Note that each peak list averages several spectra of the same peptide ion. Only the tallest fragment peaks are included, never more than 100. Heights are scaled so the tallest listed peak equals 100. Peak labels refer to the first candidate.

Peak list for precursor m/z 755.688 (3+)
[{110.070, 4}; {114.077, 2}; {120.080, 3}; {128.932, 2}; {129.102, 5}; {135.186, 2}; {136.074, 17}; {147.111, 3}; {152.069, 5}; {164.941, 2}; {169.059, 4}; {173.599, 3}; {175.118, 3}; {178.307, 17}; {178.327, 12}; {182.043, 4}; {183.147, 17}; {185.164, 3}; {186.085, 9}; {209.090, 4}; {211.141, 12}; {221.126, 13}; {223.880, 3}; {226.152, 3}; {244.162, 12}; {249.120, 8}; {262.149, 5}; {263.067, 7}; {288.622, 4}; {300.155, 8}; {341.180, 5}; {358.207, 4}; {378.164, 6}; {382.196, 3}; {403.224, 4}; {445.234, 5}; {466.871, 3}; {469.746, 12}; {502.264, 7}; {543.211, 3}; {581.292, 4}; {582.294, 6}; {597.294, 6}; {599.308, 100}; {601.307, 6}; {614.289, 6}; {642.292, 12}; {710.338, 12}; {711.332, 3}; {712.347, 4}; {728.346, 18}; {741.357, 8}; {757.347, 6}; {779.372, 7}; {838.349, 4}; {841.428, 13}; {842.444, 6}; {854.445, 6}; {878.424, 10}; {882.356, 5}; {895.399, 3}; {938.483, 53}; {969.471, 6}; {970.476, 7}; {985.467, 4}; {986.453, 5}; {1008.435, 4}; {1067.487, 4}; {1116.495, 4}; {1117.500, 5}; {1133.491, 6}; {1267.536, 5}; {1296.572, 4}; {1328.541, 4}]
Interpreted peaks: 147.111 y1, 244.162 y2, 358.207 y3, 445.234 y4, 502.264 y5, 599.308 y6, 300.155 y6^2, 728.346 y7, 841.428 y8, 938.483 y9, 469.746 y9^2, 1296.572 y11, 186.085 b2, 543.211 b5, 642.292 b6, 741.357 b7, 854.445 b8, 969.471 b9, 1116.495 b10, 129.102 y1-H2O, 226.152 y2-H2O, 341.180 y3-NH3, 581.292 y6-H2O, 582.294 y6-NH3, 710.338 y7-H2O, 711.332 y7-NH3, 169.059 b2-NH3, 614.289 a6, 183.147 int(PL-CO), 211.141 int(PL), 263.067 int(DM(ox)), 110.070 Imm-H, 136.074 Imm-Y, 842.444 y8 iso1, 970.476 b9 iso1, 1117.500 b10 iso1
Putative peptide: GQYGHVVIDM(ox)Y(triox)PLEPGSNPK (99%)
PTMs: oxidation on M10 and trioxidation on Y11; Formula: C99H149N25O34S; Explained intensity: 68%; Protein's organism: Escherichia coli; Order not shown by the fragments: G1-Q2, Y3-H5

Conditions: Taxon: Escherichia coli. MS/MS fragmentation: HCD.